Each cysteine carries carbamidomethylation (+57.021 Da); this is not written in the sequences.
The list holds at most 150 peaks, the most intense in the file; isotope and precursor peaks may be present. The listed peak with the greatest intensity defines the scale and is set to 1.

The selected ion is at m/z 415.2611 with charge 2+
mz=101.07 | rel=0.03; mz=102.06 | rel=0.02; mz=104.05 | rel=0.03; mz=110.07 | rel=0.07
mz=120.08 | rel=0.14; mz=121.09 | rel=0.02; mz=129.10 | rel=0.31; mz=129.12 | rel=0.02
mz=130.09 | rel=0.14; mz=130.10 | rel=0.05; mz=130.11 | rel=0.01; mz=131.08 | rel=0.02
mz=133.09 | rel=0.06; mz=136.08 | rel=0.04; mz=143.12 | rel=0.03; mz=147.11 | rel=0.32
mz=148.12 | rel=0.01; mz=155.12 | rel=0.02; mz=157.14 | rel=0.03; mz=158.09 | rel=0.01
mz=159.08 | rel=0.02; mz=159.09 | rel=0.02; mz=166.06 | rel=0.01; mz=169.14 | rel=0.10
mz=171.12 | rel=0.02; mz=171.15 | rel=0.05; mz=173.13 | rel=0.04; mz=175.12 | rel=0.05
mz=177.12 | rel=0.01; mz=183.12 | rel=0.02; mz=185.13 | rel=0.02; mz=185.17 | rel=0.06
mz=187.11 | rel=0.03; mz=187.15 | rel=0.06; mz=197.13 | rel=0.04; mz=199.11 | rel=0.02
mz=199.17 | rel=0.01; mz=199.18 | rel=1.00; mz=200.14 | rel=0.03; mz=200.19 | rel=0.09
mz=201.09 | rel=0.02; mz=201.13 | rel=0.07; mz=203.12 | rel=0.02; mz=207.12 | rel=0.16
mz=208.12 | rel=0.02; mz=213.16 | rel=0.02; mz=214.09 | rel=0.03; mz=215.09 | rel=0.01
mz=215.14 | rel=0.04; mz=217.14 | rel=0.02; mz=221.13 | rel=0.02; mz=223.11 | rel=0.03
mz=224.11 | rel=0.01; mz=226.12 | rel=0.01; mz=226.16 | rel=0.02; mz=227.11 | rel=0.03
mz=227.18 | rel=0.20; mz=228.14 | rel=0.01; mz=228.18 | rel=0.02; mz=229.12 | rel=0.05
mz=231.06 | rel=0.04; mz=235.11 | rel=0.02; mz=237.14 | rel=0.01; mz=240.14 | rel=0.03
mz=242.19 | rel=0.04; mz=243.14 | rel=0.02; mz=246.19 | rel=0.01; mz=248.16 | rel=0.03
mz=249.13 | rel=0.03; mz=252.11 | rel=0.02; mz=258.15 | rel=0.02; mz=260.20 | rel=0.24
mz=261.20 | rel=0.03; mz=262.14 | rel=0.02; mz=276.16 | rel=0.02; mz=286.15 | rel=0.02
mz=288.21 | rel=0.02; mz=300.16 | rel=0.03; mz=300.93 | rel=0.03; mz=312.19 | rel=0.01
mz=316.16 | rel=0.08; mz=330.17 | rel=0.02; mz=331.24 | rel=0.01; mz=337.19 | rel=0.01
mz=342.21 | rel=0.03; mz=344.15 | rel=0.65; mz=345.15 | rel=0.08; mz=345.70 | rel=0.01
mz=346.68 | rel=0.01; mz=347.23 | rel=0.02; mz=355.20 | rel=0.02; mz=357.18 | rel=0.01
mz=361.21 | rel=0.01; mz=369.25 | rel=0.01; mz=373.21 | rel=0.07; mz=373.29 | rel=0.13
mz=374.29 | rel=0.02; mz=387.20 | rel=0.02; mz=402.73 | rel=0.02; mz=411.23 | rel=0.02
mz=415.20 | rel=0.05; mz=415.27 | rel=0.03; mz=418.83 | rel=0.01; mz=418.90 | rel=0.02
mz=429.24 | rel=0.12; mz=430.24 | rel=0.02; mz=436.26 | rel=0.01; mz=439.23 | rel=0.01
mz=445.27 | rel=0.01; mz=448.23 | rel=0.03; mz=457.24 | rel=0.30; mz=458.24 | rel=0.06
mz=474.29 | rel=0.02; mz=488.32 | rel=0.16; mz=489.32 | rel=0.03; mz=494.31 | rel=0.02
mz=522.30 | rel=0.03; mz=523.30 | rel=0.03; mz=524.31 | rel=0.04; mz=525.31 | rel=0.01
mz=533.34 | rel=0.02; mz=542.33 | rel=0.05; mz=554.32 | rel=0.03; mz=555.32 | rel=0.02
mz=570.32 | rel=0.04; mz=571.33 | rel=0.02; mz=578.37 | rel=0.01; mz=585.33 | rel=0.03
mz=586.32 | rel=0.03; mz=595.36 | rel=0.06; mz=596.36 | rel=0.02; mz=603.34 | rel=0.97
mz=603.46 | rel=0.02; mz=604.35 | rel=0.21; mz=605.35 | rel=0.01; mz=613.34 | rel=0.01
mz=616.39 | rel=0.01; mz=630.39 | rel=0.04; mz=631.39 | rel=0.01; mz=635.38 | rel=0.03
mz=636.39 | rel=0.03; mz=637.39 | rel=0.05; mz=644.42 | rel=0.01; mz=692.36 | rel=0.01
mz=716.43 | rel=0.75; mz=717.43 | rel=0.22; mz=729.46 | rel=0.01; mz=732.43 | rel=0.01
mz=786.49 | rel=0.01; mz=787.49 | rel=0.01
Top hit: IIDDLIK (99%)
Modified residues: none
Chemical formula: C38H68N8O12
Calculated monoisotopic mass: 828.4957 Da
Intensity explained: 68%
Backbone bonds with an ion: 6 of 6
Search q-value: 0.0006
Neutral mass: 828.508 Da
Residues the ladder does not order: none
Ion assignments:
129.10  y1-H2O
130.09  y1-NH3
147.11  y1
148.12  y1 13C
199.18  a2
200.19  a2 13C
201.13  int(ID-CO)
227.18  b2
228.18  b2 13C
229.12  int(ID)
231.06  int(DD)
242.19  y2-H2O
260.20  y2
261.20  y2 13C
342.21  b3
344.15  int(IDD)
345.15  int(IDD) 13C
373.29  y3
374.29  y3 13C
429.24  a4
430.24  a4 13C
439.23  b4-H2O
457.24  b4
458.24  b4 13C
488.32  y4
489.32  y4 13C
542.33  a5
570.32  b5
571.33  b5 13C
585.33  y5-H2O
586.32  y5-NH3
603.34  y5
604.35  y5 13C
605.35  y5 13C2
716.43  y6
717.43  y6 13C

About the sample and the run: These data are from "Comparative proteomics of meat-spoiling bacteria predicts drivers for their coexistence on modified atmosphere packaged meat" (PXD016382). Sample details: material: bacterial cells; medium: meat simulation medium; time: exponential growth phase. The protease here was trypsin. Acquisition: HCD on Q Exactive HF-X.